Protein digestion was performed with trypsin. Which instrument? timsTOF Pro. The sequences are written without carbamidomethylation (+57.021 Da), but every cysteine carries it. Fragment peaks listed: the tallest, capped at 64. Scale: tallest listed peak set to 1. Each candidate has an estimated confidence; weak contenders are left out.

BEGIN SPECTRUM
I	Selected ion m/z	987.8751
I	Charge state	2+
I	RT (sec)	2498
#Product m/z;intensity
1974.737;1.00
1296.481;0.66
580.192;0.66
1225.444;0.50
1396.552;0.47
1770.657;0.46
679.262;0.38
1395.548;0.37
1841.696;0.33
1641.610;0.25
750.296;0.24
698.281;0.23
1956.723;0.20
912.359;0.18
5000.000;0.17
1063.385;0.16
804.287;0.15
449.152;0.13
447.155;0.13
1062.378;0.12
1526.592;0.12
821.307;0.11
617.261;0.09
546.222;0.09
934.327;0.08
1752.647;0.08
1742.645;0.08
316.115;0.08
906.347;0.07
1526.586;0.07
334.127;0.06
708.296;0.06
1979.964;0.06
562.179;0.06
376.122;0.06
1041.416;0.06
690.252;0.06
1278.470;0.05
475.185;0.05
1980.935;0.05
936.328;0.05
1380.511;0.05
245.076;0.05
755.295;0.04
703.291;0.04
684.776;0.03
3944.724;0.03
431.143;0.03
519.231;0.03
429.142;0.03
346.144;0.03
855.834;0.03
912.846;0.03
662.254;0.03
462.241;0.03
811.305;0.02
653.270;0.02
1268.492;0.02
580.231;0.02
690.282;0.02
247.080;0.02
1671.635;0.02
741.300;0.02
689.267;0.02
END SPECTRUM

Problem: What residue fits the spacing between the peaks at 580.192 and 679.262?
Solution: Spacing 99.070 -> valine (V), residue mass 99.068.

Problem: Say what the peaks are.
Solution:
  334.127 y3 +EAD
  449.152 y4 +D
  580.192 y5 +M
  679.262 y6 +V
  750.296 y7 +A
  1041.416 y9 +QY
  690.252 b5
  934.327 b7 +DE
  1062.378 b8 +Q
  1225.444 b9 +Y
  1296.481 b10 +A
  1395.548 b11 +V
  698.281 b11²⁺
  1526.586 b12 +M
  1641.610 b13 +D
  821.307 b13²⁺
  1770.657 b14 +E
  1841.696 b15 +A
  316.115 y3-H2O
  431.143 y4-H2O
  562.179 y5-H2O
  1278.470 b10-H2O
  689.267 b11-H2O²⁺
  1752.647 b14-H2O
  912.846 b15-NH3²⁺
  662.254 a5
  1268.492 a10
  1974.737 precursor
  245.076 internal DE
  346.144 internal VMD
  447.155 internal MDEA
  475.185 internal VMDE
  1063.385 b8 M+1
  1396.552 b11 M+1

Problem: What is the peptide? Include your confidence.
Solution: CRDEEDEQYAVMDEAD
ID confidence: 0.99